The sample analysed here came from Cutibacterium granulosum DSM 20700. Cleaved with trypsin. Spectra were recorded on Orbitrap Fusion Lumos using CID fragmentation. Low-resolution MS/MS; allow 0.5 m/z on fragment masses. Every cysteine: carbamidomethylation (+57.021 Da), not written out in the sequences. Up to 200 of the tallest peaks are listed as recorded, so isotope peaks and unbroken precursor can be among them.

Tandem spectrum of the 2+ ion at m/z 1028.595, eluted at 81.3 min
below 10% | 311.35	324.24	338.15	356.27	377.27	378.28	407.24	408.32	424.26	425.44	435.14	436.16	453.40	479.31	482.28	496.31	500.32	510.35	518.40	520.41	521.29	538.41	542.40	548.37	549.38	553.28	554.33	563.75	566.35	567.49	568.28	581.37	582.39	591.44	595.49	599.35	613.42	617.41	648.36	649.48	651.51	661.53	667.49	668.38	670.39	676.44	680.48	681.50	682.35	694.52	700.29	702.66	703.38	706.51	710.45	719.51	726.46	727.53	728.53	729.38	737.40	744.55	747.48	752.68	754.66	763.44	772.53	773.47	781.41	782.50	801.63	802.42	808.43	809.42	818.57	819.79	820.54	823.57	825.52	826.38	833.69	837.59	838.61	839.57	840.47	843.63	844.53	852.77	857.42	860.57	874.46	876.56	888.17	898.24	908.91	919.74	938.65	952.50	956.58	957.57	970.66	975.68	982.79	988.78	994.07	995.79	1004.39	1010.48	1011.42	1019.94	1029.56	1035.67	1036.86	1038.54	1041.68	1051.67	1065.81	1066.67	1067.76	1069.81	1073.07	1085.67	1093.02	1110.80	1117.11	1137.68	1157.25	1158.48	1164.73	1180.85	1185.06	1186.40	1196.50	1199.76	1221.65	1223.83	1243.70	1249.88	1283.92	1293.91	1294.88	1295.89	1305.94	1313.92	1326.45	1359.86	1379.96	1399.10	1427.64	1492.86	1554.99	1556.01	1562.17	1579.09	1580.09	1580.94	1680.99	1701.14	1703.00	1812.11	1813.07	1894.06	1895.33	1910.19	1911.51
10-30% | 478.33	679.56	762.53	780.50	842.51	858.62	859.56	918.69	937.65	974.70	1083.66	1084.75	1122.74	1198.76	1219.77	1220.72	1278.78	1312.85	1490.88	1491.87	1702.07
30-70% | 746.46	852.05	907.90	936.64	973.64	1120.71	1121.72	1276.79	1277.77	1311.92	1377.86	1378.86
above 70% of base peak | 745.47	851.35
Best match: EILPLLTGVFDLPGLTMVK
Confidence: confident, 99%
Not ruled out: -
Modifications: none | Formula: C97H162N20O26S | Calculated monoisotopic mass: 2055.1690 Da | Bond coverage: 14 of 18 | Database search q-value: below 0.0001 | Organism: Cutibacterium granulosum | Measured neutral mass: 2055.175 Da
Assigned peaks: 377.27 [y3]; 478.33 [y4]; 591.44 [y5]; 745.47 [y7]; 858.62 [y8]; 973.64 [y9]; 1120.71 [y10]; 1219.77 [y11]; 1276.79 [y12]; 1377.86 [y13]; 1490.88 [y14]; 1701.14 [y16]; 851.35 [y16(2+)]; 907.90 [y17(2+)]; 356.27 [b3]; 453.40 [b4]; 566.35 [b5]; 679.56 [b6]; 780.50 [b7]; 837.59 [b8]; 936.64 [b9]; 1083.66 [b10]; 1198.76 [b11]; 1311.92 [b12]; 1579.09 [b15]; 727.53 [y7-18]; 728.53 [y7-17]; 956.58 [y9-17]; 548.37 [b5-18]; 661.53 [b6-18]; 762.53 [b7-18]; 918.69 [b9-18]; 1065.81 [b10-18]; 1180.85 [b11-18]; 1293.91 [b12-18]; 425.44 [a4]; 538.41 [a5]; 651.51 [a6]; 479.31 [y4 M+1]; 549.38 [b5-18 M+1]; 567.49 [b5 M+1]; 680.48 [b6 M+1]; 729.38 [y7-17 M+1]; 746.46 [y7 M+1]; 763.44 [b7-18 M+1]; 781.41 [b7 M+1]; 859.56 [y8 M+1]; 919.74 [b9-18 M+1]; 937.65 [b9 M+1]; 957.57 [y9-17 M+1]; 974.70 [y9 M+1]; 1066.67 [b10-18 M+1]; 1084.75 [b10 M+1]; 1121.72 [y10 M+1]; 1199.76 [b11 M+1]; 1294.88 [b12-18 M+1]; 1312.85 [b12 M+1]; 1378.86 [y13 M+1]; 1491.87 [y14 M+1]; 1580.09 [b15 M+1]